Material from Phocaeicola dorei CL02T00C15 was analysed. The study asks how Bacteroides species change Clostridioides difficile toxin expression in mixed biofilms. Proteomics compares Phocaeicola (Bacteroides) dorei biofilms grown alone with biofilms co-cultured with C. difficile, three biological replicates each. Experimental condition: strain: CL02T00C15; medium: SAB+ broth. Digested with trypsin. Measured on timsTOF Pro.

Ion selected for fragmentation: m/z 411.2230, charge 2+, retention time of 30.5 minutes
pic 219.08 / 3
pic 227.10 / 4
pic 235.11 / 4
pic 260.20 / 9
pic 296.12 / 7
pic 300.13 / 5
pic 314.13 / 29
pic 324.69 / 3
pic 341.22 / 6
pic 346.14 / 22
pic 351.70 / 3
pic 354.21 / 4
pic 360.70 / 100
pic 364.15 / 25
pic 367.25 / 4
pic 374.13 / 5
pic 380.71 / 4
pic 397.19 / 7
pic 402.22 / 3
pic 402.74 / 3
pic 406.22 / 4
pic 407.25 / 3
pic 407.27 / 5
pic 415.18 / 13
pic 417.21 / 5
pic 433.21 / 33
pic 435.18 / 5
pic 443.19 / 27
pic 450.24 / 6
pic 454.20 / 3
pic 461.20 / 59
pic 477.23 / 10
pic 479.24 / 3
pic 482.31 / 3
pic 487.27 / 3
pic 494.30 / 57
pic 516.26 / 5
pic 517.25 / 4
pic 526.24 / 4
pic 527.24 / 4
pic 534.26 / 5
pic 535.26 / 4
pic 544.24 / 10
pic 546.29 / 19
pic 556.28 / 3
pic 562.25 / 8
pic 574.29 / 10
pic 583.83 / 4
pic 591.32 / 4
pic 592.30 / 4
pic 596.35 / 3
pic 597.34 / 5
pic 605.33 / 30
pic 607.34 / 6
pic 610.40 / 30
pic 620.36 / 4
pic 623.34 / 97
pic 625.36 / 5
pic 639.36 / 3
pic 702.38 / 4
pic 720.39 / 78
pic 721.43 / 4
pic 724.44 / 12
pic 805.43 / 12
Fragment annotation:
ion	m/z
y2+ +IK	260.20
y3+ +F	407.27
y4+ +S	494.30
y5+ +E	623.34
y6+ +P	720.39
y6++	360.70
b4+	415.18
b5+ +F	562.25
y5-H2O+	605.33
y6-H2O+	702.38
y6-H2O++	351.70
b5-H2O+	544.24
p-H2O++	402.22
int SF	235.11
int PES-H2O	296.12
int PES	314.13
int ESF-H2O	346.14
int ESF	364.15
int PESF	461.20
int PESFI	574.29
Proposed peptides:
* TPESFIK 99%
Modified residues: none | Bonds covered: 5 of 6 | Observed mass: 820.431 Da | Stretches of unproven order: I6-K7